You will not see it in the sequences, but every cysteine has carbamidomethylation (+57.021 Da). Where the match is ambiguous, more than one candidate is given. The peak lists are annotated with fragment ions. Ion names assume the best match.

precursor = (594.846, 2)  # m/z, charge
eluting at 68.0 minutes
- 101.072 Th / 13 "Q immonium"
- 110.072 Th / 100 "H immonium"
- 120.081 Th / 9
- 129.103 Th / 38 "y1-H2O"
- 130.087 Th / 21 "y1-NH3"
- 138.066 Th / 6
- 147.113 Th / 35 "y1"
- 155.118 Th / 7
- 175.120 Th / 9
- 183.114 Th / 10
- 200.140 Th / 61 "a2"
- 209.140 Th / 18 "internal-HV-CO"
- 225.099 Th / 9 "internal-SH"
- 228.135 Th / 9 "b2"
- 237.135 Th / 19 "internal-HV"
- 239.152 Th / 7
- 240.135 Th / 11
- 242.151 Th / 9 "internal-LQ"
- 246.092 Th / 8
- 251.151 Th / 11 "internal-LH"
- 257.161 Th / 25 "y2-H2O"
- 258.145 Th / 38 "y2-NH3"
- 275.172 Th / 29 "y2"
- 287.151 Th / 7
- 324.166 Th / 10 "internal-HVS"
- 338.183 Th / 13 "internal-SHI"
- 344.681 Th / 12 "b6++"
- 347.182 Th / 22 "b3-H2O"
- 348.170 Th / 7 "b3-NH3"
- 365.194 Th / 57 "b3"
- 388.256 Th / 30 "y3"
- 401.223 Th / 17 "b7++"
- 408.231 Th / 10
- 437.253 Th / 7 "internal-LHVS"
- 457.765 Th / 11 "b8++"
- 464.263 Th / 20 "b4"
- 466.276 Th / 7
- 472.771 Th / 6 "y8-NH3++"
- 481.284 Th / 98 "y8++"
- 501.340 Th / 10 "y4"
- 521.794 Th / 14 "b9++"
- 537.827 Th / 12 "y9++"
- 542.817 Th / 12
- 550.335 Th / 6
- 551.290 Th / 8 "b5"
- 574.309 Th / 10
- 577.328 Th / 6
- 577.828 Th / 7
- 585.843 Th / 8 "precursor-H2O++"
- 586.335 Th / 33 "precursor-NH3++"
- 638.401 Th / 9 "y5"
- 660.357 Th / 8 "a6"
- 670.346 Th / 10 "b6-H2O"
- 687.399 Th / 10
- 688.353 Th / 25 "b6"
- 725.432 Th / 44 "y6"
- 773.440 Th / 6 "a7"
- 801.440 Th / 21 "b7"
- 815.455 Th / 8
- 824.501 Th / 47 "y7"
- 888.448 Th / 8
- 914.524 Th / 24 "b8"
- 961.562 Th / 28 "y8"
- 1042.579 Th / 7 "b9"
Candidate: NLHVSHILQK
Confidence: 0.99
PTMs: none; Elemental formula: C53H89N17O14; Monoisotopic mass: 1187.6775 Da; Cleavages seen: 9 of 9; Protein match: Glia-derived nexin (SERPINE2, P07093); Protein positions: 333-342; Measured neutral mass: 1187.677 Da

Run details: organism=Homo sapiens. Experimental condition: material: cells; extract: HLA class I bound peptides (immunoprecipitation); fraction: SCX fraction 3. Note that fragmentation was by HCD.